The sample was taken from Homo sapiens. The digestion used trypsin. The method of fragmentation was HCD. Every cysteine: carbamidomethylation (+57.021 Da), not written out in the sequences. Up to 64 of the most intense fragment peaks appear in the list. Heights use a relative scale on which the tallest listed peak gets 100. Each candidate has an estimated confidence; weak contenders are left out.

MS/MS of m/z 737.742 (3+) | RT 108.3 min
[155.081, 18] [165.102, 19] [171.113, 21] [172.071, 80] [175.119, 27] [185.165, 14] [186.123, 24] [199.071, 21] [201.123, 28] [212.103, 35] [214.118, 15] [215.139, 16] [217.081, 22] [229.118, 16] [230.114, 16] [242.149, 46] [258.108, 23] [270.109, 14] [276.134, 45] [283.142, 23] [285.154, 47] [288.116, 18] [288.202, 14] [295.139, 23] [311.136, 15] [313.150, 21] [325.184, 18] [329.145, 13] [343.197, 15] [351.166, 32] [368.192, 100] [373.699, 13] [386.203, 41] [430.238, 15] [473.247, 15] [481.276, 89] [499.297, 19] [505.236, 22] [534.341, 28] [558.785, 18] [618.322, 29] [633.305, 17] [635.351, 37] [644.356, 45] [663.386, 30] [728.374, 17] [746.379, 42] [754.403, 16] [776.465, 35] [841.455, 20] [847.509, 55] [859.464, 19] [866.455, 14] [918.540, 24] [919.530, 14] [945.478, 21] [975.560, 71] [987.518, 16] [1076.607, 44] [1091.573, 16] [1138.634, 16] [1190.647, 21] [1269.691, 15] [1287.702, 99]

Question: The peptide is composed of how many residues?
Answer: Residue count: 21.

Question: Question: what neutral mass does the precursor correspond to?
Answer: 2210.204 Da, from (m/z − 1.00728) × 3.

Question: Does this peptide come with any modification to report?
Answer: Yes; carbamylation on the N-terminus.

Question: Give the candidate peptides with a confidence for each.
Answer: [Carbamyl]-QLTLLGGPTPNTGAALEFVLR (confident, 99%)

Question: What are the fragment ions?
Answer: 175.119 = y1 +R; 288.202 = y2 +L; 534.341 = y4 +FV; 663.386 = y5 +E; 776.465 = y6 +L; 847.509 = y7 +A; 918.540 = y8 +A; 975.560 = y9 +G; 1076.607 = y10 +T; 1190.647 = y11 +N; 1287.702 = y12 +P; 644.356 = y12^2; 172.071 = b1 +[Carbamyl]-Q; 285.154 = b2 +L; 386.203 = b3 +T; 1269.691 = y12-H2O; 635.351 = y12-H2O^2; 368.192 = b3-H2O; 481.276 = b4-H2O; 155.081 = internal GP; 171.113 = internal LG; 212.103 = internal PN; 215.139 = internal LT; 230.114 = internal TGA; 295.139 = internal TPN-H2O; 313.150 = internal TPN; 325.184 = internal LGGP

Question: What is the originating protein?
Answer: Collagen alpha-3(VI) chain (COL6A3, P12111), residues 1097 to 1117.

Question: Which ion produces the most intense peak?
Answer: m/z: 368.192 | Ion: b3-H2O | Description: the first 3 residues (QLT), charge 1+ after loss of water